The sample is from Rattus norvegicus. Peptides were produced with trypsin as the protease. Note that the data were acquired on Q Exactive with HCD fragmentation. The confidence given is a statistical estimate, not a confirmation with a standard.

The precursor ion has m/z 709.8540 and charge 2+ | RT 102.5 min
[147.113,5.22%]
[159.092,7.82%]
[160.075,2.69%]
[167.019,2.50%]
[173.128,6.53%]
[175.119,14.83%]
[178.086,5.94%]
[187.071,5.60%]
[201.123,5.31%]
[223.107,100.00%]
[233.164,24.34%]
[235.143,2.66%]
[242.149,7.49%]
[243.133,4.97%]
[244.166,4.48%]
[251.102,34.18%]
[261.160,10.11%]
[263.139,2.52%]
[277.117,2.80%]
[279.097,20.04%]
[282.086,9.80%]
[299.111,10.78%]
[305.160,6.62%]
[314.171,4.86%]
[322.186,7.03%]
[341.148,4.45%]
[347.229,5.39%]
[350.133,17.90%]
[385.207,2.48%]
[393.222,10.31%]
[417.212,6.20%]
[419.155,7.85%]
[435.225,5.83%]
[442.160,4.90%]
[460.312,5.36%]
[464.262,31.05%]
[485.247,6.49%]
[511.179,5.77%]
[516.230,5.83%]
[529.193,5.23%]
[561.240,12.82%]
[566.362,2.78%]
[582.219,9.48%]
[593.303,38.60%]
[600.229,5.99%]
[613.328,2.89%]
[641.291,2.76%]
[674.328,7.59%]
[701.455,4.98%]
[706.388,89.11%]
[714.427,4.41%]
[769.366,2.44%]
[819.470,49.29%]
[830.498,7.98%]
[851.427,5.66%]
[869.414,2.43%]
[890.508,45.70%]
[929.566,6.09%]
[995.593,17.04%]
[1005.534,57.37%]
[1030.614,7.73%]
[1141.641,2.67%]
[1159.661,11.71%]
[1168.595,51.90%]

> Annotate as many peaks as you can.
y1+ +R 175.119
y2+ +F 322.186
y3+ +A 393.222
y4+ +A 464.262
y5+ +E 593.303
y6+ +L 706.388
y7+ +I 819.470
y8+ +A 890.508
y9+ +D 1005.534
y10+ +Y 1168.595
b2+ +SY 251.102
b4+ +YD 529.193
b5+ +A 600.229
y2-NH3+ 305.160
b4-H2O+ 511.179
b5-H2O+ 582.219
a2+ 223.107
DA internal 187.071
LE internal 243.133
YD internal 279.097
LEA internal 314.171
YDA internal 350.133
LEAA internal 385.207
YYD internal 442.160

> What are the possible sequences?
1) SYYDAILEAAFR	firm

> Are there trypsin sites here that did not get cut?
No missed sites.